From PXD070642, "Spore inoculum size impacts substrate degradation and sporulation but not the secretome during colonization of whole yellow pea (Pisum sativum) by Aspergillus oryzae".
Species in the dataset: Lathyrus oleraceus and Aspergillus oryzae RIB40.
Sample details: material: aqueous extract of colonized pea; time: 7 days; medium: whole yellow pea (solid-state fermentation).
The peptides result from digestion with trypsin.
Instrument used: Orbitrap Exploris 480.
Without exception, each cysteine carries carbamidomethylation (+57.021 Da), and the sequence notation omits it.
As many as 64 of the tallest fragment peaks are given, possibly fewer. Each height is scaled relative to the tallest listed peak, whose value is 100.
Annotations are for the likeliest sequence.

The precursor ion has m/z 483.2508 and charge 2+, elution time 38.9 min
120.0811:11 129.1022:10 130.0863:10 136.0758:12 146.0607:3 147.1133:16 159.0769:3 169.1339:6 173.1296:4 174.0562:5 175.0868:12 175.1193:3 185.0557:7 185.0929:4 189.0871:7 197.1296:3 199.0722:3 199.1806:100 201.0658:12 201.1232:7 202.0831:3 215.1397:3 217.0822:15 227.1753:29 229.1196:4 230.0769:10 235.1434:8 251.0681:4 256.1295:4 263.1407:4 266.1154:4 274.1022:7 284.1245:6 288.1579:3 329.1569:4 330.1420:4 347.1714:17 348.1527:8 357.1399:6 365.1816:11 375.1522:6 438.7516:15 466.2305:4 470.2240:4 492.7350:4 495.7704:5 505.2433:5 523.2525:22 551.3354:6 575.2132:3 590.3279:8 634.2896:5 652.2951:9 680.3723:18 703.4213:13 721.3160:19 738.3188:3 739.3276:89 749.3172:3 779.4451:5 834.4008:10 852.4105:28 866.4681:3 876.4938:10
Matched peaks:
129.1022  y(1)-18
130.0863  y(1)-17
147.1133  y(1)
159.0769  int. GT
173.1296  int. LS-28
189.0871  int. SE-28
199.0722  int. SE-18
199.1806  a(2)
201.1232  int. LS
217.0822  int. SE
227.1753  b(2)
274.1022  int. SEG
347.1714  y(2)-18
348.1527  y(2)-17
365.1816  y(2)
375.1522  int. SEGT
466.2305  y(3)
505.2433  y(4)-18
523.2525  y(4)
634.2896  y(5)-18
652.2951  y(5)
721.3160  y(6)-18
739.3276  y(6)
834.4008  y(7)-18
852.4105  y(7)
Top candidate: ILSEGTW[Dioxidation]K, highly likely, 90%
PTMs: dioxidation on W7 | Theoretical neutral mass: 964.4866 Da | Precursor error: +0.5 ppm | Explained intensity: 65% | Species: Aspergillus oryzae | Neutral mass: 964.487 Da